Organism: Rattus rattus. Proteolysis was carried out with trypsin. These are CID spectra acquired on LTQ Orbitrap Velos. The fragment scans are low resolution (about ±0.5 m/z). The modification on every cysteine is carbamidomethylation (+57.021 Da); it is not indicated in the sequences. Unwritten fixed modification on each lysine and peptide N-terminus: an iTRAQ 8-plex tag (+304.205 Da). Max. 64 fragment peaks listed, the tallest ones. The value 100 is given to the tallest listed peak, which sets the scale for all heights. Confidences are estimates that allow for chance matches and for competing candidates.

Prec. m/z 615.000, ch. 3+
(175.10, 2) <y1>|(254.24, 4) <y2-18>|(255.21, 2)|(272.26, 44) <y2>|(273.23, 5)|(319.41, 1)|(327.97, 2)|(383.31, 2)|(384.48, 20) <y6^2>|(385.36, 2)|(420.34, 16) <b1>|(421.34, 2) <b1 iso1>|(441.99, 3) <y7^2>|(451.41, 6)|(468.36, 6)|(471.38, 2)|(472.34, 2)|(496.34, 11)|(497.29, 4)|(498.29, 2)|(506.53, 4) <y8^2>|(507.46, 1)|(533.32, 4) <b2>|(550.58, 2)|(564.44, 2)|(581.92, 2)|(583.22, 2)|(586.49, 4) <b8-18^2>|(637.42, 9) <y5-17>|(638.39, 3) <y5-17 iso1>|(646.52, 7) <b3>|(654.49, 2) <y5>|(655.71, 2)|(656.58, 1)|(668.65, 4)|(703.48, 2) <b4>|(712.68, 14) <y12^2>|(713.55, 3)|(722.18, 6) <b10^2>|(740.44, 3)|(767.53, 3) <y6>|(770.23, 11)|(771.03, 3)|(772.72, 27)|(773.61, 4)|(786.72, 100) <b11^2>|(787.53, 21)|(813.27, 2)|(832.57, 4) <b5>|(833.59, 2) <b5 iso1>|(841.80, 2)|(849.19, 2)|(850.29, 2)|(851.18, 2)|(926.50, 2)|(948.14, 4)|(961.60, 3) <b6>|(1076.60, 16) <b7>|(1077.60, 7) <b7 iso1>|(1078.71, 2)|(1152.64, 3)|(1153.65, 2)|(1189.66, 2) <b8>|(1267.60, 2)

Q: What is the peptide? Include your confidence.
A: DLLGEEDIPREPR (confidence 99%)

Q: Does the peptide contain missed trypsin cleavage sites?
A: Missed cleavages: 1; C-terminal to R10.

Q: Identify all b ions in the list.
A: b1, b2, b3, b4, b5, b6, b7, b8, b10 and b11.